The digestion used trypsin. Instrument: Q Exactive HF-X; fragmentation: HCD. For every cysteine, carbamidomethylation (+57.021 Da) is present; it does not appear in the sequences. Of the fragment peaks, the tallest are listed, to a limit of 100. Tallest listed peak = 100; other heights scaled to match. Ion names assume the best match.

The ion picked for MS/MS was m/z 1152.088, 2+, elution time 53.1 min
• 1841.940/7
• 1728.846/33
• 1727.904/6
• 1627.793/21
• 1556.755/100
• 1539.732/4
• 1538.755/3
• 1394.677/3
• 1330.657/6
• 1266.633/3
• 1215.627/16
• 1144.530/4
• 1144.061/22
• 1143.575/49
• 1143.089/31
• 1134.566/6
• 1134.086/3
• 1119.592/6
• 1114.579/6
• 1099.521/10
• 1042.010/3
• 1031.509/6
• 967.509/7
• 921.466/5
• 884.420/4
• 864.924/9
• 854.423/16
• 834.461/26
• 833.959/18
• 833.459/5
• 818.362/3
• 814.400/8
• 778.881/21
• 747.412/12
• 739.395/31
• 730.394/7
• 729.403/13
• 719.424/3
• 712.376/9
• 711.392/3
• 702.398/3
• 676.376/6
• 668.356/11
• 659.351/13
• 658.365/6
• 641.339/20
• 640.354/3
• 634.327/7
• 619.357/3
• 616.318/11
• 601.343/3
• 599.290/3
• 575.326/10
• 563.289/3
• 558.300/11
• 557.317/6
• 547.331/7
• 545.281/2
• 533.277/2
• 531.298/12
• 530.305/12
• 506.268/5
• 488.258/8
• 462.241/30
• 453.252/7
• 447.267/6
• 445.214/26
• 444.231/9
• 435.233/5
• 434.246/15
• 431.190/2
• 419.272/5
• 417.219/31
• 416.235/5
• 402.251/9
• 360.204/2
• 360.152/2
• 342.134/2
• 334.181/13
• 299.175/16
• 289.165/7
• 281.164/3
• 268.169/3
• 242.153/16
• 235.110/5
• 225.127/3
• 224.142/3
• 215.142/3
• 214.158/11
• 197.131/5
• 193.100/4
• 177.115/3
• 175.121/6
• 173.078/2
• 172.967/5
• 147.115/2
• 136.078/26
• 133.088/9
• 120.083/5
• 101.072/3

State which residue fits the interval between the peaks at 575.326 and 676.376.
gap=101.050; residue=threonine (T); residue mass=101.048

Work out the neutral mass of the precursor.
2302.161 Da, obtained as 2 × (m/z − 1.00728).

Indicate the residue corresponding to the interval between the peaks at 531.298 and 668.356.
The residue matching the gap of 137.058 is histidine (H), residue mass 137.059.

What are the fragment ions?
175.121 (y1), 289.165 (y2), 402.251 (y3), 531.298 (y4), 668.356 (y5), 739.395 (y6), 854.423 (y7), 967.509 (y8), 1114.579 (y9), 1215.627 (y10), 1330.657 (y11), 1556.755 (y13), 778.881 (y13++), 1627.793 (y14), 814.400 (y14++), 1728.846 (y15), 864.924 (y15++), 1841.940 (y16), 921.466 (y16++), 1031.509 (y18++), 242.153 (b2), 299.175 (b3), 462.241 (b4), 575.326 (b5), 676.376 (b6), 747.412 (b7), 1538.755 (y13-H2O), 1539.732 (y13-NH3), 224.142 (b2-H2O), 225.127 (b2-NH3), 281.164 (b3-H2O), 444.231 (b4-H2O), 445.214 (b4-NH3), 557.317 (b5-H2O), 558.300 (b5-NH3), 658.365 (b6-H2O), 659.351 (b6-NH3), 729.403 (b7-H2O), 101.072 (a1), 214.158 (a2), 434.246 (a4), 547.331 (a5), 1143.089 (precursor-H2O++), 1143.575 (precursor-NH3++), 197.131 (internal IT-H2O), 215.142 (internal IT), 334.181 (internal LGY), 342.134 (internal PED), 435.233 (internal GYIT), 447.267 (internal LGYI), 120.083 (imm F), 136.078 (imm Y)

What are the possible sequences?
QLGYITAPEDTFIDAHELNR, probability 99%

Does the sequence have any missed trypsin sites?
No missed sites.

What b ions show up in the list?
b2, b3, b4, b5, b6 and b7.

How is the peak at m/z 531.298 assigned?
The identity of the m/z 531.298 peak is y4: the last 4 residues (ELNR), charge 1+.

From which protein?
Ribonuclease J (rnj, A0A2R8A0Y3, Carnobacterium divergens), residues 269 to 288.